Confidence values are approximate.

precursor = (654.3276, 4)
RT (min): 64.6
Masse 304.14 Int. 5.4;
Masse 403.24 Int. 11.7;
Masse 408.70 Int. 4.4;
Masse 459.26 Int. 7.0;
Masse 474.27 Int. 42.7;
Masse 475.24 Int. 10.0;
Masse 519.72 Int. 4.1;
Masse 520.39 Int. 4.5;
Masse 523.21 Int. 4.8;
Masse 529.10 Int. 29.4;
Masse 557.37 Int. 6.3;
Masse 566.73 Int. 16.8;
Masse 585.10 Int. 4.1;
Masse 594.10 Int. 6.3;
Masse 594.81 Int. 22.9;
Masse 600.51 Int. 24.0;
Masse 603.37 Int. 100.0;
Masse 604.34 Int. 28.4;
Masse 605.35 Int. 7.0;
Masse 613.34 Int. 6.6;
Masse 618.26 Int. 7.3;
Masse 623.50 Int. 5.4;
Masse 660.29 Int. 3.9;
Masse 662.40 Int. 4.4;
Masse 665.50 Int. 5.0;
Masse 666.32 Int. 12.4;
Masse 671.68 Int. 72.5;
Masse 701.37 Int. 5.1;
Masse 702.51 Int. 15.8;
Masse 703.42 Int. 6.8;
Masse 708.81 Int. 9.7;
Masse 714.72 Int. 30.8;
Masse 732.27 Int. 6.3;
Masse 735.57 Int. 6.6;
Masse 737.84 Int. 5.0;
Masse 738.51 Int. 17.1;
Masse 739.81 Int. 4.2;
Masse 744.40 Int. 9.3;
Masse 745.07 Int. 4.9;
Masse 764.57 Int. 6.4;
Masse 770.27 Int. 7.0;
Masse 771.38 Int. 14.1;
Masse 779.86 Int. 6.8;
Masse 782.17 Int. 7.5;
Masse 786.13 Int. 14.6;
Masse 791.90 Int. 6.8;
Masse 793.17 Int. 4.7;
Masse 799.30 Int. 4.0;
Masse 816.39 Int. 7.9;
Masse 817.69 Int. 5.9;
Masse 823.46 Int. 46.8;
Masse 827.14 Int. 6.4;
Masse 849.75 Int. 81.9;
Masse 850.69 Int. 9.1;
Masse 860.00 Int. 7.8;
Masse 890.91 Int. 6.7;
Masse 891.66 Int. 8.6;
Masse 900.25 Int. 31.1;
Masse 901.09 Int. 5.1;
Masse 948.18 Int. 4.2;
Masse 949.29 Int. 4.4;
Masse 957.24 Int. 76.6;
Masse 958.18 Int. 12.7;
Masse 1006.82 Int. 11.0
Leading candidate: LEANAADC(cam)KARAESPITNVEAVRE - confident
PTMs: carbamidomethylation on C8; Chemical formula: C107H180N34O40S; Precursor error: -0.1 ppm; Intensity explained: 70%; Backbone bonds with an ion: 11 of 23; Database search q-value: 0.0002; Measured neutral mass: 2613.281 Da
What each peak is:
Masse 304.14 Int. 5.4 y(2);
Masse 403.24 Int. 11.7 y(3);
Masse 408.70 Int. 4.4 none;
Masse 459.26 Int. 7.0 none;
Masse 474.27 Int. 42.7 y(4);
Masse 475.24 Int. 10.0 y(4) iso1;
Masse 519.72 Int. 4.1 none;
Masse 520.39 Int. 4.5 none;
Masse 523.21 Int. 4.8 none;
Masse 529.10 Int. 29.4 b(15)+++;
Masse 557.37 Int. 6.3 none;
Masse 566.73 Int. 16.8 b(16)+++;
Masse 585.10 Int. 4.1 none;
Masse 594.10 Int. 6.3 none;
Masse 594.81 Int. 22.9 none;
Masse 600.51 Int. 24.0 b(17)+++;
Masse 603.37 Int. 100.0 y(5);
Masse 604.34 Int. 28.4 y(5) iso1;
Masse 605.35 Int. 7.0 none;
Masse 613.34 Int. 6.6 none;
Masse 618.26 Int. 7.3 none;
Masse 623.50 Int. 5.4 none;
Masse 660.29 Int. 3.9 none;
Masse 662.40 Int. 4.4 none;
Masse 665.50 Int. 5.0 none;
Masse 666.32 Int. 12.4 none;
Masse 671.68 Int. 72.5 b(19)+++;
Masse 701.37 Int. 5.1 none;
Masse 702.51 Int. 15.8 y(6);
Masse 703.42 Int. 6.8 y(6) iso1;
Masse 708.81 Int. 9.7 none;
Masse 714.72 Int. 30.8 b(20)+++;
Masse 732.27 Int. 6.3 none;
Masse 735.57 Int. 6.6 none;
Masse 737.84 Int. 5.0 none;
Masse 738.51 Int. 17.1 none;
Masse 739.81 Int. 4.2 none;
Masse 744.40 Int. 9.3 b(14)++;
Masse 745.07 Int. 4.9 none;
Masse 764.57 Int. 6.4 none;
Masse 770.27 Int. 7.0 none;
Masse 771.38 Int. 14.1 b(22)+++;
Masse 779.86 Int. 6.8 none;
Masse 782.17 Int. 7.5 none;
Masse 786.13 Int. 14.6 y(14)++;
Masse 791.90 Int. 6.8 none;
Masse 793.17 Int. 4.7 none;
Masse 799.30 Int. 4.0 none;
Masse 816.39 Int. 7.9 y(7);
Masse 817.69 Int. 5.9 none;
Masse 823.46 Int. 46.8 b(23)+++;
Masse 827.14 Int. 6.4 none;
Masse 849.75 Int. 81.9 b(16)++;
Masse 850.69 Int. 9.1 none;
Masse 860.00 Int. 7.8 none;
Masse 890.91 Int. 6.7 none;
Masse 891.66 Int. 8.6 none;
Masse 900.25 Int. 31.1 b(17)++;
Masse 901.09 Int. 5.1 none;
Masse 948.18 Int. 4.2 none;
Masse 949.29 Int. 4.4 none;
Masse 957.24 Int. 76.6 b(18)++;
Masse 958.18 Int. 12.7 none;
Masse 1006.82 Int. 11.0 b(19)++

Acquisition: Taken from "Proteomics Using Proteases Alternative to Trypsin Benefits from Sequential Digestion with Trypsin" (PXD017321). Organism(s): Schizosaccharomyces pombe OY26. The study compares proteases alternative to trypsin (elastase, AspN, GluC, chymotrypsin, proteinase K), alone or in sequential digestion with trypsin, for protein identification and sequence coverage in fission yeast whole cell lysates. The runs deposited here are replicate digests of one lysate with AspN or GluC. Conditions of this sample: strain: oy26; material: whole cell lysate; extract: in-gel digest with GluC. Digested with Glu-C. Acquisition: CID on LTQ Orbitrap Elite. The fragment scans are low resolution (about ±0.5 m/z).